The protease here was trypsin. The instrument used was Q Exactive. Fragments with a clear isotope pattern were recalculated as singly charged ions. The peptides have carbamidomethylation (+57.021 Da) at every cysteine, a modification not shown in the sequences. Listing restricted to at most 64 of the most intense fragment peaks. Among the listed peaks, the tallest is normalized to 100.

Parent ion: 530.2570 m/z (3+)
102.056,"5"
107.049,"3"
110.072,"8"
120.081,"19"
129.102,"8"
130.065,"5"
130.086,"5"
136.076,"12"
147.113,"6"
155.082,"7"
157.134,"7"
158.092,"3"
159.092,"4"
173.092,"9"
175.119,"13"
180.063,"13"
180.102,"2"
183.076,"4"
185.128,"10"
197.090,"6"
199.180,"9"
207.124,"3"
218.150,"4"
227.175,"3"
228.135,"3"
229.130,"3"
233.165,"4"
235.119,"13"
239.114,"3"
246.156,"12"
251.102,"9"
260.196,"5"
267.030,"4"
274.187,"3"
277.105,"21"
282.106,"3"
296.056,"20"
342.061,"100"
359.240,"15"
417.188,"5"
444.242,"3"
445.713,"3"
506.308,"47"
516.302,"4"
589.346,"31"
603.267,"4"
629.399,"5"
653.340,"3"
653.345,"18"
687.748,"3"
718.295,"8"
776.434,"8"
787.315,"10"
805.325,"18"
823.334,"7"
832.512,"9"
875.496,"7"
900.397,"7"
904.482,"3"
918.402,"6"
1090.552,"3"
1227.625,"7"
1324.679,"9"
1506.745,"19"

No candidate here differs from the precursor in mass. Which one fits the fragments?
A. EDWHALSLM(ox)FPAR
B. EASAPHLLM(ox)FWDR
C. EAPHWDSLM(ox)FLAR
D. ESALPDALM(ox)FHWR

Option C: EAPHWDSLM(ox)FLAR.

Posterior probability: 0.99
Ions assigned: a1 (102.056) | imm. H (110.072) | imm. F (120.081) | y1-NH3 (158.092) | imm. W (159.092) | a2 (173.092) | y1 (175.119) | b2-H2O (183.076) | y2-NH3 (229.130) | y2 (246.156) | y3 (359.240) | b4-H2O (417.188) | y4 (506.308) | y5-CH4SO (589.346) | b5-H2O (603.267) | y5 (653.345) | b6-H2O (718.295) | b7-H2O (805.325) | b7 (823.334) | y10-CH4SO (1227.625) | y11-CH4SO (1324.679)